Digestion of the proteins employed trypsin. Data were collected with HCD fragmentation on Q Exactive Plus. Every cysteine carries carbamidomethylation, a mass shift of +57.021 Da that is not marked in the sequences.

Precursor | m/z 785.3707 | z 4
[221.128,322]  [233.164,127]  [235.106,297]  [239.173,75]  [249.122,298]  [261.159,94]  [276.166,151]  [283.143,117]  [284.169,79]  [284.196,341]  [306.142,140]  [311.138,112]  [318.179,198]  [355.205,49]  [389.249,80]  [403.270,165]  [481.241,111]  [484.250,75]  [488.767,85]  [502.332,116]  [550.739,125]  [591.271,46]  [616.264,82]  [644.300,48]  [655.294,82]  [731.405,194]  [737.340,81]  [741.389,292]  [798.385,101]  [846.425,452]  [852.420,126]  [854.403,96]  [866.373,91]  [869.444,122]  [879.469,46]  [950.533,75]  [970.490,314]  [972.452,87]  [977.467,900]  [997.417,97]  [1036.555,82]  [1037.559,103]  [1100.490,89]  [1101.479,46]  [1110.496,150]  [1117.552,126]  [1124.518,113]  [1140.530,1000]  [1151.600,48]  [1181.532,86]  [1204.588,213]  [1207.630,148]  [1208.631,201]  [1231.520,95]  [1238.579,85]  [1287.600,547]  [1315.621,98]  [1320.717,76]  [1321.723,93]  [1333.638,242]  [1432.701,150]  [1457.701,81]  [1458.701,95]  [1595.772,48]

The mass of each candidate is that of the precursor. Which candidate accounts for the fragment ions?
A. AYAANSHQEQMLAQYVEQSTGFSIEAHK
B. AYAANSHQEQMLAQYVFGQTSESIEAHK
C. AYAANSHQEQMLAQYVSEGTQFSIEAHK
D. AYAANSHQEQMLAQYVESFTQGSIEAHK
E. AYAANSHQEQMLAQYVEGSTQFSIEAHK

The answer is D. Series b and y, matched ions: 15 for A, 14 for B, 15 for C, 19 for D and 15 for E.

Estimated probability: 99%
Annotated peaks: {"970.490": "y9", "235.106": "b2", "741.389": "y7", "1333.638": "y12", "1204.588": "y11", "1432.701": "y13", "306.142": "b3", "1117.552": "y10", "852.420": "y8-NH3", "550.739": "b10^2+", "869.444": "y8", "798.385": "y14^2+", "1315.621": "y12-H2O", "854.403": "y22^3+", "1231.520": "b11", "1100.490": "b10", "616.264": "b11^2+", "284.169": "y2", "484.250": "y4", "355.205": "y3", "1595.772": "y14"}
Probably mixed in: IGLFYMDNDLITR, charge 2, m/z 785.90; its peaks: y2 276.166, b3 284.196, y3 389.249, y4 502.332, y6 731.405, y7 846.425, y8 977.467, y9 1140.530, y10 1287.600, y12 1457.701